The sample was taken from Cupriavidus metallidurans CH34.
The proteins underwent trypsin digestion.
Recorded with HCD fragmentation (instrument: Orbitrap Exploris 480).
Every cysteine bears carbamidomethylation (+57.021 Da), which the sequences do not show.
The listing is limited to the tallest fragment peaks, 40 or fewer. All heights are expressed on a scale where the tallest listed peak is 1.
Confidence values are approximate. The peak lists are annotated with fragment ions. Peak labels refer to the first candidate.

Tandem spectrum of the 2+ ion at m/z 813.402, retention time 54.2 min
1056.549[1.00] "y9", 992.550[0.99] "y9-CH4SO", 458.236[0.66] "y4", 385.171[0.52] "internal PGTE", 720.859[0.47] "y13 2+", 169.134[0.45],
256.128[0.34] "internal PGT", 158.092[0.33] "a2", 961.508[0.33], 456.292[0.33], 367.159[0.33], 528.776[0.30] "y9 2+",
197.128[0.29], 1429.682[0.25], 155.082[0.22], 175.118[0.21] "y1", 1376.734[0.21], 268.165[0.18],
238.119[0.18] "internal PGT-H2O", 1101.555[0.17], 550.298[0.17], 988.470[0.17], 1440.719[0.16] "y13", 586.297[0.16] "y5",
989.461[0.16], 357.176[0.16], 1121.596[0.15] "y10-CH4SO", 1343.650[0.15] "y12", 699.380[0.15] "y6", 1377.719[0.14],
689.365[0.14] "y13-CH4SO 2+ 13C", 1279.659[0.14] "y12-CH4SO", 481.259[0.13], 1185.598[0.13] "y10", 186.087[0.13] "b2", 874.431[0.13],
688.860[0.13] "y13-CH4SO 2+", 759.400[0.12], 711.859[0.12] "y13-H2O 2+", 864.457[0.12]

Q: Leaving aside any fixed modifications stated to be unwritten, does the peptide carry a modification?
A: Yes. What should be reported: oxidation on M9.

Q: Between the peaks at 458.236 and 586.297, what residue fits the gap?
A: The spacing comes out at 128.061. That corresponds to glutamine (Q), residue mass 128.059.

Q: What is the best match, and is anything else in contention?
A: NAPGTEPIM[Oxidation]IQPGER - confident

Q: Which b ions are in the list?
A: b2.

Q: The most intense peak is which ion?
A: mz=1056.549; ion=y9; description=the last 9 residues (PIMIQPGER), charge 1+

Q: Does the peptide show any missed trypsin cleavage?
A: None were missed.

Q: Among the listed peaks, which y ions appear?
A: y1, y4, y5, y6, y9, y10, y12 and y13.